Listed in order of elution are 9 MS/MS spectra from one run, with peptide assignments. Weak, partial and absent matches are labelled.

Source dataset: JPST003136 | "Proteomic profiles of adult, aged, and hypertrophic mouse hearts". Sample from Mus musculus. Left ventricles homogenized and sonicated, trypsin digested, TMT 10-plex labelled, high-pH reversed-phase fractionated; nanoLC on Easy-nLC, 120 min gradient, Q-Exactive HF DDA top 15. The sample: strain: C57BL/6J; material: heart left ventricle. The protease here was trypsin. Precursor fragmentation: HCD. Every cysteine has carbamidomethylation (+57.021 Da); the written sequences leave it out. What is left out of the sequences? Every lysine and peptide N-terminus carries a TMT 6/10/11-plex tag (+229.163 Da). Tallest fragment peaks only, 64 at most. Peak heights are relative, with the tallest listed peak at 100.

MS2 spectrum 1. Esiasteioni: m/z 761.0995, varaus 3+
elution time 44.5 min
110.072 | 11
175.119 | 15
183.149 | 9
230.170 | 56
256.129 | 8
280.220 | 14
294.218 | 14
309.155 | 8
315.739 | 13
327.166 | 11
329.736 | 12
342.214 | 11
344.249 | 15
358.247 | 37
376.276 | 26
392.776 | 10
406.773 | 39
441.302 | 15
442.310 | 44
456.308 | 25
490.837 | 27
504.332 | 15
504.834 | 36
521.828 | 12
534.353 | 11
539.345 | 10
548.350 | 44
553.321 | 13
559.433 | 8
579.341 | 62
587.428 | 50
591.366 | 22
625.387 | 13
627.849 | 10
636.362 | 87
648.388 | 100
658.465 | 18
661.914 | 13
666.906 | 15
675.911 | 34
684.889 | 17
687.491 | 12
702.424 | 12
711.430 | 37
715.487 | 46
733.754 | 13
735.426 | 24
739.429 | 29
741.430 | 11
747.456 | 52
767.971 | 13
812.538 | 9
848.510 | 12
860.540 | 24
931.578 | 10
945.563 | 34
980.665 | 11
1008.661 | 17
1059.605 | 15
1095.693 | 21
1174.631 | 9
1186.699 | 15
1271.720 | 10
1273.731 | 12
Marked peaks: 175.12 [y1], 553.32 [y4], 587.43 [b1], 294.22 [b1^2], 658.47 [b2], 329.74 [b2^2], 812.54 [b4], 406.77 [b4^2], 456.31 [b5^2], 521.83 [b6^2], 579.34 [b7^2], 1271.72 [b8], 636.36 [b8^2], 684.89 [b9^2], 741.43 [b10^2], 735.43 [y6-64], 848.51 [y7-64], 945.56 [y8-64], 1059.61 [y9-64], 1174.63 [y10-64], 627.85 [b8-17^2], 559.43 [a1], 739.43 [precursor-64^3], 110.07 [imm(H)], 230.17 [tag ion]
Rank 1: KAPGVMDNPLVM[Oxidation]HQLR selected as M+1 - 0.95; else KAGPVMDNPLVM[Oxidation]HQLR selected as M+1 - 0.05
The order of two neighbouring residues is in doubt.

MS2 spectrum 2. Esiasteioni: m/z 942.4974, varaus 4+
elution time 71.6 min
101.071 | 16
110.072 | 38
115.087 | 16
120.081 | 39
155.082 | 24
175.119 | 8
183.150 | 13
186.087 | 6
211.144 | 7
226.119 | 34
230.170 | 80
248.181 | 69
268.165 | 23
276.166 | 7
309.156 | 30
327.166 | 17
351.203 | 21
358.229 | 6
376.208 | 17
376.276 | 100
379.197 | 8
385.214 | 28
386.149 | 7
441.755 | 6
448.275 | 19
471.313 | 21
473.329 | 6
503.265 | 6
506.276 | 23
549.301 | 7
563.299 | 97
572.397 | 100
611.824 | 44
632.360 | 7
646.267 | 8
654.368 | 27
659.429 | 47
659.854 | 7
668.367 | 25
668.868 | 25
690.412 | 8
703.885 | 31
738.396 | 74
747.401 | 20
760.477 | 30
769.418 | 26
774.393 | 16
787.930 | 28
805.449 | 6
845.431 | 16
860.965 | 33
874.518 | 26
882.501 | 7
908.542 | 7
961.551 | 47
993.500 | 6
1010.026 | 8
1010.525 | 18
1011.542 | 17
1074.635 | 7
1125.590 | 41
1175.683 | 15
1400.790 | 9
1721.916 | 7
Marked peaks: 376.28 [y1], 572.40 [y3], 659.43 [y4], 760.48 [y5], 874.52 [y6], 961.55 [y7], 1074.64 [y8], 1175.68 [y9], 1400.79 [y11], 448.28 [b2], 632.36 [b4], 769.42 [b5], 385.21 [b5^2], 882.50 [b6], 441.76 [b6^2], 1011.54 [b7], 506.28 [b7^2], 1125.59 [b8], 563.30 [b8^2], 611.82 [b9^2], 668.37 [b10^2], 703.89 [b11^2], 747.40 [b12^2], 860.97 [b14^2], 376.21 [b5-18^2], 659.85 [b10-17^2], 738.40 [b12-18^2], 787.93 [b13-18^2], 155.08 [internal-PG], 183.15 [internal-PL-28], 211.14 [internal-PL], 226.12 [internal-QP], 268.17 [internal-PGL], 309.16 [internal-PQT-18], 327.17 [internal-PQT], 386.15 [internal-CPQ], 646.27 [internal-PGLMSC], 101.07 [imm(Q)], 110.07 [imm(H)], 120.08 [imm(F)], 230.17 [tag ion], 668.87 [b10^2 M+1]
Rank 1: AFPSHLENPLASVQPGLMSCPQTLSNTSPVK selected as M+1 - 0.95

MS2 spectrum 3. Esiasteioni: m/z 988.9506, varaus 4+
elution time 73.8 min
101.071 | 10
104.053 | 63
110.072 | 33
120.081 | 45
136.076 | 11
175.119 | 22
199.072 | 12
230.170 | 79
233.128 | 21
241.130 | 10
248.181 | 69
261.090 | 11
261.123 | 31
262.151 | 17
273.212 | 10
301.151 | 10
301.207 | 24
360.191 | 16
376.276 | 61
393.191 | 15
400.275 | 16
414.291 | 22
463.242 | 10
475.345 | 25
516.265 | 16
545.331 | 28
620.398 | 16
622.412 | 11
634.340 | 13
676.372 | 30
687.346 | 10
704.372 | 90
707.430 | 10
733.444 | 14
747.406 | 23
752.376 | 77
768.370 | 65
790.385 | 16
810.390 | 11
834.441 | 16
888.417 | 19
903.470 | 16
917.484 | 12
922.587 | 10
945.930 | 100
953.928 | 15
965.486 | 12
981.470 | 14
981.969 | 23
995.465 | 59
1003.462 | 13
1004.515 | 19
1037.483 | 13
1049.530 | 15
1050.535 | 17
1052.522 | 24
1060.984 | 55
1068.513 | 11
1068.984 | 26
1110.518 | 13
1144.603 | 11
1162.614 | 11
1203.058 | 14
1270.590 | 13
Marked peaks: 175.12 [y1], 262.15 [y2], 393.19 [y3], 752.38 [y6], 965.49 [y8], 1052.52 [y9], 1270.59 [y11], 301.21 [b1], 414.29 [b2], 545.33 [b3], 676.37 [b4], 747.41 [b5], 834.44 [b6], 1049.53 [b8], 1162.61 [b9], 888.42 [b14^2], 945.93 [b15^2], 995.47 [b16^2], 1060.98 [b17^2], 1110.52 [b18^2], 1203.06 [b21^2], 1144.60 [b9-18], 273.21 [a1], 233.13 [internal-PY-28], 261.12 [internal-PY], 301.15 [internal-SNV], 360.19 [internal-VPY], 101.07 [imm(Q)], 104.05 [imm(M)], 110.07 [imm(H)], 136.08 [imm(Y)], 230.17 [tag ion], 1050.54 [b8 M+1]
Rank 1: AIMMASQSLMCGHQDVMVAGGM[Oxidation]ESMSNVPYVMSR selected as M+2 - 0.90; else AIMMASQSLMCGHQDVMVAGGMESM[Oxidation]SNVPYVMSR selected as M+2 - 0.05
Localization is not certain.

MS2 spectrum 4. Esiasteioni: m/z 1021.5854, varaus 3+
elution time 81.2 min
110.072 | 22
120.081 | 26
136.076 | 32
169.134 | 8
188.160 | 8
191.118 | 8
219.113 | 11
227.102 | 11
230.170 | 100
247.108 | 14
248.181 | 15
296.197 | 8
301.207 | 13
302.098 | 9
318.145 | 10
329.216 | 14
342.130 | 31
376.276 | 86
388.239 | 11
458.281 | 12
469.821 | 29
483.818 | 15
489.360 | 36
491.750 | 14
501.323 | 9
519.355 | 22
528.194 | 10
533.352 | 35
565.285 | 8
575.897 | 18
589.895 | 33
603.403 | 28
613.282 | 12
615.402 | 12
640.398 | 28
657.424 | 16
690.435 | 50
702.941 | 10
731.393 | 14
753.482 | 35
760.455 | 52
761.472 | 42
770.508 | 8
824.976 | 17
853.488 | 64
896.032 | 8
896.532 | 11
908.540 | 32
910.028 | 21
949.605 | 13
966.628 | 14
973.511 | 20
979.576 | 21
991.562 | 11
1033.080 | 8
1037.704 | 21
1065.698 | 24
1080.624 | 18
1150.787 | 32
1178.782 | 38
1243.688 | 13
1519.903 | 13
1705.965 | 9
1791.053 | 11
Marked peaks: 376.28 [y1], 489.36 [y2], 603.40 [y3], 690.44 [y4], 761.47 [y5], 908.54 [y6], 979.58 [y7], 1080.62 [y8], 1243.69 [y9], 301.21 [b1], 388.24 [b2], 501.32 [b3], 657.42 [b4], 329.22 [b4^2], 770.51 [b5], 966.63 [b7], 483.82 [b7^2], 1065.70 [b8], 533.35 [b8^2], 1178.78 [b9], 589.90 [b9^2], 702.94 [b11^2], 1519.90 [b12], 760.46 [b12^2], 824.98 [b13^2], 1705.97 [b14], 853.49 [b14^2], 910.03 [b15^2], 991.56 [b16^2], 640.40 [b4-17], 753.48 [b5-17], 949.61 [b7-17], 1033.08 [b17-18^2], 1037.70 [a8], 1150.79 [a9], 191.12 [internal-AF-28], 219.11 [internal-AF], 227.10 [internal-PE], 296.20 [internal-PVV], 302.10 [internal-DEG], 342.13 [internal-PED], 528.19 [internal-PEDEG], 120.08 [imm(F)], 136.08 [imm(Y)], 230.17 [tag ion]
Rank 1: ASLRIPVVLPEDEGIYTAFASNIK selected as M+1 - 0.99

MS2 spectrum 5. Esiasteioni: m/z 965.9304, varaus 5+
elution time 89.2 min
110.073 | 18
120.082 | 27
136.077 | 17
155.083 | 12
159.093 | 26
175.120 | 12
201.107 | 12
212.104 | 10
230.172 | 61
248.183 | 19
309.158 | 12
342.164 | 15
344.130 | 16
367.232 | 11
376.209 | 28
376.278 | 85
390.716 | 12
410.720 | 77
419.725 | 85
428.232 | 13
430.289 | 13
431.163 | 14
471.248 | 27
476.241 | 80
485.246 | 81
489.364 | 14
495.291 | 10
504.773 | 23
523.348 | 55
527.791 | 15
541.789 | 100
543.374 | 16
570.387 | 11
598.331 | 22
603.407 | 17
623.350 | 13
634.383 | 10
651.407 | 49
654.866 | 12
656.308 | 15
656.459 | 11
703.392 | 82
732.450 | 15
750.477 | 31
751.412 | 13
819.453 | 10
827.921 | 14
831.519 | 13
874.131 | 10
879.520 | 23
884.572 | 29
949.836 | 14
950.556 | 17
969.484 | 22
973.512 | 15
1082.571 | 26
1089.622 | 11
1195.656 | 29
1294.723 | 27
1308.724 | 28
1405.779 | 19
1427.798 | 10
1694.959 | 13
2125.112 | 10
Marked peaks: 376.28 [y1], 523.35 [y2], 651.41 [y3], 750.48 [y4], 879.52 [y5], 950.56 [y6], 1308.72 [y10], 654.87 [y10^2], 1405.78 [y11], 703.39 [y11^2], 367.23 [b1], 495.29 [b2], 623.35 [b3], 751.41 [b4], 376.21 [b4^2], 419.73 [b5^2], 969.48 [b6], 485.25 [b6^2], 1082.57 [b7], 541.79 [b7^2], 1195.66 [b8], 598.33 [b8^2], 1294.72 [b9], 634.38 [y3-17], 410.72 [b5-18^2], 476.24 [b6-18^2], 155.08 [internal-PG], 212.10 [internal-PGG], 309.16 [internal-PPGG], 344.13 [internal-PMD], 431.16 [internal-PMDS], 110.07 [imm(H)], 120.08 [imm(F)], 230.17 [tag ion]
Rank 1: HQQQSMLLVPMDSPGITVIRPLSVFGLEDPPGGFAEVQFK selected as M+2 - 0.90

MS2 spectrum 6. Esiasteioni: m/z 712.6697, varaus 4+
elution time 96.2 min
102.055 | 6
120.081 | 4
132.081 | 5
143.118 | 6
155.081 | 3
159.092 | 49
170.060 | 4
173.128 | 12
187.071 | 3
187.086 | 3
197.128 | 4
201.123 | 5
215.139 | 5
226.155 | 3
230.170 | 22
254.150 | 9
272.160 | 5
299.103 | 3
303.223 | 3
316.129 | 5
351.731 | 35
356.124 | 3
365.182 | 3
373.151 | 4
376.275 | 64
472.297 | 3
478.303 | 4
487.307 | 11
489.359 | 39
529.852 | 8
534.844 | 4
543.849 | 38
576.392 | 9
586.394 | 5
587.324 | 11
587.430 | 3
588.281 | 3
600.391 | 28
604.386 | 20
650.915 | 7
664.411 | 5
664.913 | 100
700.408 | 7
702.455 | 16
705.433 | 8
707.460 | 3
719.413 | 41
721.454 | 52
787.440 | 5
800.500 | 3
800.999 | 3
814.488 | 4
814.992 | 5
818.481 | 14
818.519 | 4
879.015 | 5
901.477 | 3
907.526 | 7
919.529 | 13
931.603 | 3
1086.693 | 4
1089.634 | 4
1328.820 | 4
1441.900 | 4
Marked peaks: 376.28 [y1], 489.36 [y2], 604.39 [y3], 719.41 [y4], 818.48 [y5], 919.53 [y6], 1089.63 [y8], 587.43 [b1], 702.46 [b2], 351.73 [b2^2], 487.31 [b5^2], 1086.69 [b6], 543.85 [b6^2], 600.39 [b7^2], 1328.82 [b8], 664.91 [b8^2], 1441.90 [b9], 721.45 [b9^2], 814.49 [b10^2], 879.02 [b11^2], 907.53 [b12^2], 478.30 [b5-18^2], 534.84 [b6-18^2], 173.13 [internal-TV-28], 187.07 [internal-EG], 197.13 [internal-LT-18], 201.12 [internal-TV], 215.14 [internal-LT], 254.15 [internal-GLT-18], 272.16 [internal-GLT], 316.13 [internal-WE], 373.15 [internal-WEG], 102.06 [imm(E)], 159.09 [imm(W)], 230.17 [tag ion], 814.99 [b10^2 M+1]
Rank 1: KN[Deamidated]GLTLIELWEGLTVDDIK selected as M+2 - 0.90

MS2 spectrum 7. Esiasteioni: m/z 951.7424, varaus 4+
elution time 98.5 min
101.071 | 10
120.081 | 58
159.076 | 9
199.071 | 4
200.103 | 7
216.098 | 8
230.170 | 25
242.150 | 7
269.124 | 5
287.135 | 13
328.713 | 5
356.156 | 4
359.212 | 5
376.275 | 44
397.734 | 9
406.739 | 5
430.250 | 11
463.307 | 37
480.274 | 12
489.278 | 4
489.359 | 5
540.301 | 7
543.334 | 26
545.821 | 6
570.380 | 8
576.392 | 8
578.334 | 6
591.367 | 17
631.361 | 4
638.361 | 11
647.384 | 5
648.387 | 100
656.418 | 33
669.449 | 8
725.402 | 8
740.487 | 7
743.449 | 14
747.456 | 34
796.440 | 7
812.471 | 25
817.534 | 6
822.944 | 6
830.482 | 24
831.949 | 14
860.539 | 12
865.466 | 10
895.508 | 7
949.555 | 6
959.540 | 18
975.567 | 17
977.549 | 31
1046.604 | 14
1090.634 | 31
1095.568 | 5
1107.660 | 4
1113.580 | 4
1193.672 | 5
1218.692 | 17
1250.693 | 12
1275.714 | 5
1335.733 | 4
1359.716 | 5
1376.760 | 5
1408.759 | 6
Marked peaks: 376.28 [y1], 463.31 [y2], 591.37 [y3], 648.39 [y4], 747.46 [y5], 860.54 [y6], 975.57 [y7], 1046.60 [y8], 1193.67 [y9], 1250.69 [y10], 1408.76 [y12], 359.21 [b1], 430.25 [b2], 543.33 [b3], 656.42 [b4], 743.45 [b5], 830.48 [b6], 977.55 [b7], 1090.63 [b8], 1218.69 [b9], 1275.71 [b10], 1376.76 [b11], 631.36 [y4-17], 812.47 [b6-18], 959.54 [b7-18], 949.56 [a7], 159.08 [internal-GT], 200.10 [internal-QA], 216.10 [internal-SQ], 242.15 [internal-LQ], 269.12 [internal-QGT-18], 287.14 [internal-QGT], 101.07 [imm(Q)], 120.08 [imm(F)], 230.17 [tag ion]
Rank 1: EALISSFLQGTSQAVSAQMSESAGFADLVGQSK selected as M+1 - 0.70; else EALISSFLQGTSQAVSAQ[Deamidated]MSESAGFADLVGQSK - 0.30
Deamidation and a 13C precursor both add about 1 Da.

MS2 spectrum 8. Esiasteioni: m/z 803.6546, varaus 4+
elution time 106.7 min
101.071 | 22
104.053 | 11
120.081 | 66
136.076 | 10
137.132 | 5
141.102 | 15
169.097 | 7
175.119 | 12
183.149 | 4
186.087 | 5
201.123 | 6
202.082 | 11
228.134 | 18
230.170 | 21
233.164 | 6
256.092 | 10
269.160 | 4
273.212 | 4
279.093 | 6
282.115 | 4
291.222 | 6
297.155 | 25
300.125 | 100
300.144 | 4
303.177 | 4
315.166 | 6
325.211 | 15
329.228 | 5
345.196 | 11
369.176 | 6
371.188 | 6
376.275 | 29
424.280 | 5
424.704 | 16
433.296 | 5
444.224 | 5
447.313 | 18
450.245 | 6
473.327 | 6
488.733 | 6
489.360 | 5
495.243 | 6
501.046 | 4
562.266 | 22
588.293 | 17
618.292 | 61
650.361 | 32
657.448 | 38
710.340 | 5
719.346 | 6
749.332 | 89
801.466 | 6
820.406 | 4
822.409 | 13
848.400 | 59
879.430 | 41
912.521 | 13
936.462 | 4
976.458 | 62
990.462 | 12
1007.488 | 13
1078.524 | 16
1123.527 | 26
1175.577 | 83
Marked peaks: 175.12 [y1], 303.18 [y2], 450.25 [y3], 650.36 [y5], 822.41 [y7], 879.43 [y8], 1007.49 [y9], 1078.52 [y10], 1175.58 [y11], 588.29 [y11^2], 345.20 [b1], 618.29 [b4], 749.33 [b5], 848.40 [b6], 976.46 [b7], 1123.53 [b8], 990.46 [y9-17], 495.24 [y9-18^2], 820.41 [a6], 141.10 [internal-PA-28], 169.10 [internal-PA], 186.09 [internal-QG], 201.12 [internal-SI], 202.08 [internal-NS], 228.13 [internal-VQ], 297.16 [internal-PAQ], 315.17 [internal-INS], 101.07 [imm(Q)], 104.05 [imm(M)], 120.08 [imm(F)], 230.17 [tag ion]
Rank 1: DASDMVQFINSILDGTVPAQGGDSIFQR selected as M+1 - 0.98

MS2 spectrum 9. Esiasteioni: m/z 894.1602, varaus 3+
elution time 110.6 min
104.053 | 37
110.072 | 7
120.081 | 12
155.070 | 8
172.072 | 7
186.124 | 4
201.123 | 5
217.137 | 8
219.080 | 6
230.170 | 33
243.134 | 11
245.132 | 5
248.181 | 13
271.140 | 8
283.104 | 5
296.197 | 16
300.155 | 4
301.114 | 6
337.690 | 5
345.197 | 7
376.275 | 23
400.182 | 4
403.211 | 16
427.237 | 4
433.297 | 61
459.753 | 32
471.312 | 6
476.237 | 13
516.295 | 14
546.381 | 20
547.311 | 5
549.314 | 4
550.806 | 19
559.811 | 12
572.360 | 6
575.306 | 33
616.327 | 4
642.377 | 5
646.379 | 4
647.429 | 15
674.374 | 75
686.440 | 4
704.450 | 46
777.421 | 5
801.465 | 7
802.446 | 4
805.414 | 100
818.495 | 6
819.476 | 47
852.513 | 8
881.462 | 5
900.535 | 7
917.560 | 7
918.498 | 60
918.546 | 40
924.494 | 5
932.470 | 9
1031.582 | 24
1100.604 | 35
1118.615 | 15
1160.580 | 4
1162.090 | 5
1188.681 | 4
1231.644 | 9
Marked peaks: 376.28 [y1], 433.30 [y2], 546.38 [y3], 647.43 [y4], 704.45 [y5], 819.48 [y6], 918.55 [y7], 1188.68 [y10], 345.20 [b1], 476.24 [b2], 575.31 [b3], 674.37 [b4], 805.41 [b5], 918.50 [b6], 1031.58 [b7], 1118.62 [b8], 686.44 [y5-18], 801.47 [y6-18], 802.45 [y6-17], 900.54 [y7-18], 1100.60 [b8-18], 1231.64 [b9-18], 547.31 [a3], 646.38 [a4], 777.42 [a5], 172.07 [internal-GN], 201.12 [internal-LS], 217.14 [internal-ML-28], 219.08 [internal-SM], 243.13 [internal-LE], 245.13 [internal-ML], 271.14 [internal-GNV], 283.10 [internal-EGN-18], 300.16 [internal-LEG], 301.11 [internal-EGN], 400.18 [internal-EGNV], 104.05 [imm(M)], 230.17 [tag ion]
Rank 1: DMVVMLLSMLEGNVVN[Deamidated]GTIGK selected as M+1 - 0.90